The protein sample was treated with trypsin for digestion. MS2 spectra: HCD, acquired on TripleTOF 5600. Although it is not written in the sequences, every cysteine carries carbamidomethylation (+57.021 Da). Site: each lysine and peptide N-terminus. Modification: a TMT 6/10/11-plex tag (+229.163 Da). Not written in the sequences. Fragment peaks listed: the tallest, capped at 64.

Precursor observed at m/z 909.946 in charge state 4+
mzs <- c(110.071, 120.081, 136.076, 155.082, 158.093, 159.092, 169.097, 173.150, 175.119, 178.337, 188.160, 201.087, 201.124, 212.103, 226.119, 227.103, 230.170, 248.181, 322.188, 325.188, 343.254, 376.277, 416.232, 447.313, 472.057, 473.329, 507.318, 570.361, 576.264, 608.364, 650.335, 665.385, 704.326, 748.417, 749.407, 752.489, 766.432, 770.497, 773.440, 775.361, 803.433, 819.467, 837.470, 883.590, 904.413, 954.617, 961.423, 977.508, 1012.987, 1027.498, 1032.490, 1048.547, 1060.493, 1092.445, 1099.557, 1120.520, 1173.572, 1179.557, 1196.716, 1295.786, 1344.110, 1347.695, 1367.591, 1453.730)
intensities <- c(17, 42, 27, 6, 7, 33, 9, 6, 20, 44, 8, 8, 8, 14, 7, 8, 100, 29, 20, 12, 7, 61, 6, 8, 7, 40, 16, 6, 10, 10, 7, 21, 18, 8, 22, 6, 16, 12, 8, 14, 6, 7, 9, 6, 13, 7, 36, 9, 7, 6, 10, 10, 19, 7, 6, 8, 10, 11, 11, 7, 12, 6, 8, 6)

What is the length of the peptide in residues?
Peptide length = 27 residues.

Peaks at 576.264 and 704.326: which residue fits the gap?
It works out to 128.062, which fits glutamine (Q) (residue mass 128.059).

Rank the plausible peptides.
GECQAEGVLFFQGDREWFWDLATGTMK 99%

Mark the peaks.
230.170 [whole tag], 376.277 [y1], 120.081 [F immonium], 961.423 [b7], 159.092 [W immonium], 749.407 [y5-NH3], 665.385 [y4], 1060.493 [b8], 704.326 [b4], 507.318 [y2], 766.432 [y5], 775.361 [b5], 1344.110 [b20++], 608.364 [y3], 576.264 [b3], 1173.572 [b9], 1048.547 [y8-NH3], 837.470 [y6], 748.417 [y5-H2O], 201.087 [internal-AE], 819.467 [y6-H2O], 1012.987 [y15-NH3++], 416.232 [b2]
Further peaks fit a co-eluting peptide: LLGGVTIAQGGVLPNIQAVLLPK (3+, m/z 910.57): 473.329 [y2], 770.497 [b6], 954.617 [b8], 1196.716 [b11], 1295.786 [b12]